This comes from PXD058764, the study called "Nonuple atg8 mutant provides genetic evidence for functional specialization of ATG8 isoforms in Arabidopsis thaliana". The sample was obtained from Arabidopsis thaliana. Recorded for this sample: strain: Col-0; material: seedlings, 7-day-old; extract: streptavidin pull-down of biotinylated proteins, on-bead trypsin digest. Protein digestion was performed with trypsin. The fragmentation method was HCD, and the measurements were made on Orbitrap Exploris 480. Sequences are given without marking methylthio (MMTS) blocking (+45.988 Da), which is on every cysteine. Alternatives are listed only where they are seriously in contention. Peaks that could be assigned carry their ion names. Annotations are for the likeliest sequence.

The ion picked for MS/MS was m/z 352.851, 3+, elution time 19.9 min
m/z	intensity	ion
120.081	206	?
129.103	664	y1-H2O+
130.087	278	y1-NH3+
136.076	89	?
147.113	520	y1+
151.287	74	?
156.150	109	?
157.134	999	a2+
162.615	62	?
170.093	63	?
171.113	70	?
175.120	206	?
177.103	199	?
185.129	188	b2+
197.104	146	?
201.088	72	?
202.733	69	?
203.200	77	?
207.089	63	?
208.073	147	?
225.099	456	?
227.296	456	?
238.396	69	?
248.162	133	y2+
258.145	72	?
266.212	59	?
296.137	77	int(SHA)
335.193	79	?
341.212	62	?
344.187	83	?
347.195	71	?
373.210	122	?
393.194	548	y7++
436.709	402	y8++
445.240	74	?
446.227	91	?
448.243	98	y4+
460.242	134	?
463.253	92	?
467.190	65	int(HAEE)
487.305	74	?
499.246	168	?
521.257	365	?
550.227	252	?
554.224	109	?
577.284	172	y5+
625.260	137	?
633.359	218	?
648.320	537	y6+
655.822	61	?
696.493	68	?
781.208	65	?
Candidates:
  ALSHAEEATK: confident, 99%
Mods: none | Calculated monoisotopic mass: 1055.5247 Da | Backbone bonds with an ion: 7 of 9 | Measured neutral mass: 1055.531 Da | Residues whose order the peaks leave open: A1-L2, E7-A8